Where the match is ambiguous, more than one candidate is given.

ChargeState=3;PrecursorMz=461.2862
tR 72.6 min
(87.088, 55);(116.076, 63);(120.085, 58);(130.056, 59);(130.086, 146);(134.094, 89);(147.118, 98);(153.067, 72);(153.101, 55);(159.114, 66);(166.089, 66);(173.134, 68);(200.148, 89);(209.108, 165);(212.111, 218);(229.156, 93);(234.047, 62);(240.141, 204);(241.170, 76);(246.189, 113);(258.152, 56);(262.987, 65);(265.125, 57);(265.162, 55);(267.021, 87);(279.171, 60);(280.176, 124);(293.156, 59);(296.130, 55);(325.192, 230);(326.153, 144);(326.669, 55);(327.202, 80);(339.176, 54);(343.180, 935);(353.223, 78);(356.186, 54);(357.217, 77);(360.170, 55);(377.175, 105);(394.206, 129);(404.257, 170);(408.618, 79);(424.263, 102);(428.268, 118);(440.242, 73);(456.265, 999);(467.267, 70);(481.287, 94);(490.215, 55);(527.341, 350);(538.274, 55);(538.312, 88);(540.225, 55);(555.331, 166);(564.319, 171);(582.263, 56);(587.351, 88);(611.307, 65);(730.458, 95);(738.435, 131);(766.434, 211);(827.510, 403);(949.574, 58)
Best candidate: RADLVPNLVSAVK [99%]
Modifications: none
Chemical formula: C61H108N18O18
Theoretical neutral mass: 1380.8089 Da
Mass error: +20.1 ppm
Matched intensity: 65%
Order taken from the database: R1-D3, L8-V9
Identified fragments:
mz,ion
130.086,y(1)-NH3
147.118,y(1)
159.114,y(3) 2+
200.148,a(2)
212.111,internal PN
229.156,y(2)-NH3
240.141,internal VSA-H2O
246.189,y(2)
258.152,internal VSA
325.192,internal PNL
326.153,b(3)-NH3
343.180,b(3)
357.217,y(7)-NH3 2+
404.257,y(4)
424.263,internal LVPN
428.268,a(4)
456.265,b(4)
481.287,b(9)-NH3 2+
527.341,a(5)
538.312,b(5)-NH3
555.331,b(5)
730.458,y(7)
738.435,a(7)
766.434,b(7)
827.510,y(8)

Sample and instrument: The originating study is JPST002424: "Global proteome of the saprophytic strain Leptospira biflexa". Sample details: organism: Leptospira biflexa; strain: serovar Patoc strain Patoc 1 (Paris); fraction: gel section 9. Cleaved with trypsin. MS instrument: Q Exactive.